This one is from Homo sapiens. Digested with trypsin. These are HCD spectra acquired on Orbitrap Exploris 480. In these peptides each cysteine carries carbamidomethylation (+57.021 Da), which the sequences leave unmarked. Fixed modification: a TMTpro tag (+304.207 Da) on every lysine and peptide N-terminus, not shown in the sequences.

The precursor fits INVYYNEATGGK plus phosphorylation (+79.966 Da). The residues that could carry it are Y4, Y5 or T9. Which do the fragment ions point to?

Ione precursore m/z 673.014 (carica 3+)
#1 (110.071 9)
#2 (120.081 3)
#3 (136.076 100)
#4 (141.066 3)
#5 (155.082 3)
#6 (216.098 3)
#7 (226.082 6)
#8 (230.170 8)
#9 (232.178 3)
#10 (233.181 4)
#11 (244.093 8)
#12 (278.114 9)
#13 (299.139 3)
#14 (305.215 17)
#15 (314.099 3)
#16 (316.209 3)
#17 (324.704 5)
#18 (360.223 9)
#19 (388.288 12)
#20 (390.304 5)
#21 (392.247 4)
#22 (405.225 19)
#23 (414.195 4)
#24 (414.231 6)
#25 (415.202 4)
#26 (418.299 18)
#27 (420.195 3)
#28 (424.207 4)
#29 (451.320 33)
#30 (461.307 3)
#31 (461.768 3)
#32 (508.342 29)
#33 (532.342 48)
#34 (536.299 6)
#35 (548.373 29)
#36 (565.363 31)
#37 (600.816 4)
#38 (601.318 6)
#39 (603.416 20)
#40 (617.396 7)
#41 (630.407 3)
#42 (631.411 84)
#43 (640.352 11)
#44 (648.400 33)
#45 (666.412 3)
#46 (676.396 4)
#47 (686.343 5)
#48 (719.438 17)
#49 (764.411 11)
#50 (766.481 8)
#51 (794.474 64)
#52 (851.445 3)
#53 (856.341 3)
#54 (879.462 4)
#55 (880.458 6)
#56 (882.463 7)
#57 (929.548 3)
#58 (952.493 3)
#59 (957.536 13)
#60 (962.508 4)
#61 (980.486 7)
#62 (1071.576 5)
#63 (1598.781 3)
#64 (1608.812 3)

A modification at T9 accounts for b5 at 957.536 and b6 at 1071.576, whereas one at Y5 does not. The fragment evidence, b4 at 794.474, b5 at 957.536 and b6 at 1071.576, agrees with T9 but not with Y4. The peptide is INVYYNEAT[+79.9663]GGK, with the modification on T9.

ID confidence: 99%
Explained peaks:
136.08,imm. Y
216.10,internal NE-CO
226.08,internal NE-H2O
244.09,internal NE
278.11,internal YN
305.22,cleaved tag
324.70,y4-H3PO4^2
360.22,y5-H3PO4^2
390.30,a1
418.30,b1
451.32,y1
508.34,y2
532.34,b2
565.36,y3
603.42,a3
631.41,b3
640.35,p-H3PO4^3
648.40,y4-H3PO4
719.44,y5-H3PO4
766.48,a4
794.47,b4
929.55,a5
957.54,b5
1071.58,b6